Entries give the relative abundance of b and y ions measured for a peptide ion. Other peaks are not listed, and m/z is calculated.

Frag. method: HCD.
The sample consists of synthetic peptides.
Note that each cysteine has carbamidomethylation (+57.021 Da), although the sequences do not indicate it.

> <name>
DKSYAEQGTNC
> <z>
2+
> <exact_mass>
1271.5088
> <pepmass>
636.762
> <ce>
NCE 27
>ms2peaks
179.048 : 100 y1
244.129 : 23 b2
293.091 : 74 y2
331.161 : 10 b3
394.139 : 8 y3
440.196 : 5 b8++
451.161 : 33 y4
490.720 : 5 b9++
494.225 : 24 b4
547.741 : 13 b10++
565.262 : 30 b5
579.219 : 36 y5
694.304 : 34 b6
708.262 : 16 y6
779.299 : 14 y7
822.363 : 38 b7
879.384 : 13 b8
942.362 : 3 y8
980.432 : 28 b9
1029.394 : 6 y9
1094.475 : 35 b10

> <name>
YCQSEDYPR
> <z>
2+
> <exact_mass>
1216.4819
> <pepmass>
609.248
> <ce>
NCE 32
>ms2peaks
175.119 : 12 y1
272.172 : 36 y2
324.101 : 45 b2
435.235 : 61 y3
452.160 : 3 b3
527.717 : 13 y8++
539.192 : 2 b4
550.262 : 24 y4
679.305 : 23 y5
766.337 : 100 y6
783.261 : 1 b6
894.395 : 95 y7
1054.426 : 22 y8

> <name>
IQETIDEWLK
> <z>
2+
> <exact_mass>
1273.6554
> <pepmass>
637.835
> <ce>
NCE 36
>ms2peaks
147.113 : 42 y1
242.150 : 99 b2
260.197 : 47 y2
371.193 : 16 b3
446.276 : 72 y3
472.240 : 2 b4
575.319 : 54 y4
690.346 : 94 y5
803.430 : 36 y6
904.477 : 70 y7
1033.520 : 100 y8
1161.579 : 9 y9

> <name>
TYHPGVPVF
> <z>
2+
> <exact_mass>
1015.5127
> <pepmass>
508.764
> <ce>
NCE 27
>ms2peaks
166.086 : 100 y1
265.155 : 9 y2
362.207 : 14 y3
376.690 : 38 b7++
402.177 : 15 b3
426.224 : 5 b8++
655.320 : 69 b6
752.373 : 8 b7
851.441 : 44 b8

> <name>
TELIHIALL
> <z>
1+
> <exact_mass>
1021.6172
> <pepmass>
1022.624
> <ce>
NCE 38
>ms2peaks
231.098 : 100 b2
344.182 : 92 b3
457.266 : 17 b4
594.325 : 65 b5
707.409 : 20 b6
778.446 : 7 b7

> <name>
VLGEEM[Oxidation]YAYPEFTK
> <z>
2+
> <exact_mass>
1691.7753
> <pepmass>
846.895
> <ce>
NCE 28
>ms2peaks
147.113 : 5 y1
213.160 : 20 b2
248.160 : 11 y2
270.181 : 10 b3
395.229 : 14 y3
399.224 : 7 b4
524.271 : 4 y4
528.266 : 5 b5
621.324 : 100 y5
647.787 : 3 y10++
675.302 : 5 b6
740.819 : 4 y12++
784.388 : 41 y6
797.361 : 15 y13++
838.365 : 9 b7
855.425 : 35 y7
909.402 : 8 b8
1018.488 : 31 y8
1072.466 : 7 b9
1165.523 : 16 y9
1294.566 : 15 y10
1423.609 : 3 y11
1480.630 : 25 y12

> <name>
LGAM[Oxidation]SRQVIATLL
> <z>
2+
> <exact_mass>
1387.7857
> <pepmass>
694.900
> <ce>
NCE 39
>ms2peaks
132.102 : 23 y1
171.113 : 26 b2
242.150 : 21 b3
245.186 : 46 y2
346.234 : 2 y3
380.692 : 49 b7++
389.185 : 6 b4
430.226 : 100 b8++
486.768 : 19 b9++
522.287 : 3 b10++
632.318 : 12 b6
760.377 : 28 b7
859.445 : 95 b8
972.530 : 27 b9
1000.615 : 5 y9
1043.567 : 28 b10
1144.614 : 17 b11

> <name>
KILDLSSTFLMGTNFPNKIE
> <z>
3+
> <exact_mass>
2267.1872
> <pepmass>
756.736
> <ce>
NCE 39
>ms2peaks
148.060 : 100 y1
242.186 : 13 b2
261.145 : 30 y2
300.671 : 8 y5++
355.270 : 19 b3
389.239 : 31 y3
470.297 : 23 b4
503.282 : 9 y4
503.284 : 9 b9++
583.381 : 26 b5
600.335 : 91 y5
670.413 : 18 b6
747.404 : 25 y6
858.493 : 32 b8
1005.562 : 66 b9
1019.516 : 10 y9
1118.646 : 24 b10
1249.686 : 9 b11

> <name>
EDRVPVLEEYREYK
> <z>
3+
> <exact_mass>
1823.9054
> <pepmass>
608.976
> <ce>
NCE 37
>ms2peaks
147.113 : 22 y1
201.093 : 1 b3++
245.077 : 2 b2
250.627 : 9 b4++
299.153 : 49 b5++
310.176 : 24 y2
348.687 : 4 b6++
379.695 : 8 y5++
401.178 : 31 b3
405.229 : 2 b7++
439.219 : 3 y3
444.217 : 3 y6++
469.751 : 1 b8++
500.246 : 96 b4
508.738 : 5 y7++
534.272 : 1 b9++
565.280 : 5 y8++
595.320 : 8 y4
597.299 : 5 b5
663.340 : 5 y10++
693.854 : 19 b11++
696.367 : 100 b6
758.376 : 52 b12++
758.383 : 52 y5
790.925 : 1 y12++
809.452 : 22 b7
839.907 : 5 b13++
848.439 : 3 y13++
887.426 : 38 y6
938.494 : 12 b8
1016.468 : 55 y7
1067.537 : 7 b9
1129.552 : 32 y8
1228.621 : 3 y9
1230.600 : 2 b10
1325.674 : 1 y10

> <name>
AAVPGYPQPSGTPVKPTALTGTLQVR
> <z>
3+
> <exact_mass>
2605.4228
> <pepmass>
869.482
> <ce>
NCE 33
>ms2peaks
143.081 : 23 b2
175.119 : 21 y1
242.150 : 23 b3
339.203 : 5 b4
402.246 : 7 y3
515.330 : 3 y4
530.311 : 4 y10++
559.287 : 11 b6
578.838 : 15 y11++
616.378 : 5 y5
642.885 : 11 y12++
673.399 : 25 y6
740.946 : 9 y14++
774.447 : 32 y7
791.470 : 3 y15++
860.457 : 4 b18++
863.497 : 11 y17++
887.531 : 16 y8
912.023 : 100 y18++
958.568 : 16 y9
1024.579 : 93 y20++
1059.616 : 8 y10
1134.621 : 7 y22++
1156.668 : 83 y11
1183.147 : 43 y23++
1284.763 : 10 y12
1480.885 : 26 y14
1823.039 : 6 y18

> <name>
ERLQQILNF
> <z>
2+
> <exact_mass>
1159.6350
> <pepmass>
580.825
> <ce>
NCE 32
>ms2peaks
166.086 : 30 y1
264.150 : 2 b4++
280.129 : 39 y2
286.151 : 4 b2
328.180 : 26 b5++
384.722 : 13 b6++
393.213 : 5 y3
399.235 : 3 b3
441.264 : 2 b7++
527.294 : 23 b4
655.352 : 91 b5
768.436 : 100 b6
881.520 : 91 b7
995.563 : 30 b8